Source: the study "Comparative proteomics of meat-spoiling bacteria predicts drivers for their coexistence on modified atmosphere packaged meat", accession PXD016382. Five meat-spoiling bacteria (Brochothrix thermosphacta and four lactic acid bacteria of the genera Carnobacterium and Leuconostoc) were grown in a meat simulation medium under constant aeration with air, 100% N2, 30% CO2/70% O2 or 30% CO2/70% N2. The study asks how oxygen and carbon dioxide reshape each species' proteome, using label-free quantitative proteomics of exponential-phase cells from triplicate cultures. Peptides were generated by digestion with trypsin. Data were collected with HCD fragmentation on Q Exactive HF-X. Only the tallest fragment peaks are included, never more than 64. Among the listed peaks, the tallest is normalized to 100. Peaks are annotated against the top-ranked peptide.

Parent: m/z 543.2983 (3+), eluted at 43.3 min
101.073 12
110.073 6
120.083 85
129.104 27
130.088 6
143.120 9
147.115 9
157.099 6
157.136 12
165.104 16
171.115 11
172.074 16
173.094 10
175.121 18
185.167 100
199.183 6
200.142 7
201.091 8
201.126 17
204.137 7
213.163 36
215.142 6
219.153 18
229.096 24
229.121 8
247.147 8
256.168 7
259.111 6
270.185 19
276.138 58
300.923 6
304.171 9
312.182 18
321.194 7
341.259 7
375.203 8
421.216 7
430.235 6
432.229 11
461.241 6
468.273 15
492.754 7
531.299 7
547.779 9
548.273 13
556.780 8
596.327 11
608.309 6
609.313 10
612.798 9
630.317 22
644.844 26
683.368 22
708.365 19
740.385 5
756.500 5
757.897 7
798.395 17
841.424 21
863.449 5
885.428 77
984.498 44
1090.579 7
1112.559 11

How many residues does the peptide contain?
15 residues long.

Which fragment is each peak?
{"y(1)+ +R": 175.121, "y(2)+ +H": 312.182, "y(4)+ +GV": 468.273, "y(6)+ +SQ": 683.368, "y(7)+ +D": 798.395, "y(8)+ +S": 885.428, "y(9)+ +V": 984.498, "y(9)++": 492.754, "y(10)+ +Q": 1112.559, "y(10)++": 556.780, "y(11)++ +F": 630.317, "y(13)++ +GV": 708.365, "y(14)++ +V": 757.897, "b(2)+ +IV": 213.163, "b(3)+ +G": 270.185, "y(10)-H2O++": 547.779, "y(10)-NH3++": 548.273, "a(2)+": 185.167, "int VG-CO": 129.104, "int VG": 157.099, "int VF-CO": 219.153, "int VF": 247.147, "int VGV": 256.168, "int FQ": 276.138, "int GVF": 304.171, "int GVFQ": 432.229, "Q immonium": 101.073, "H immonium": 110.073, "F immonium": 120.083}

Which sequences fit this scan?
IVGVFQVSDSQGVHR (0.99)

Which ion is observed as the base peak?
The signal at m/z 185.167 corresponds to a(2)+, namely the first 2 residues (IV), charge 1+, minus CO.

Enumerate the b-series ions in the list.
b2 and b3.

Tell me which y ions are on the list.
y1, y2, y4, y6, y7, y8, y9, y10, y11, y13 and y14.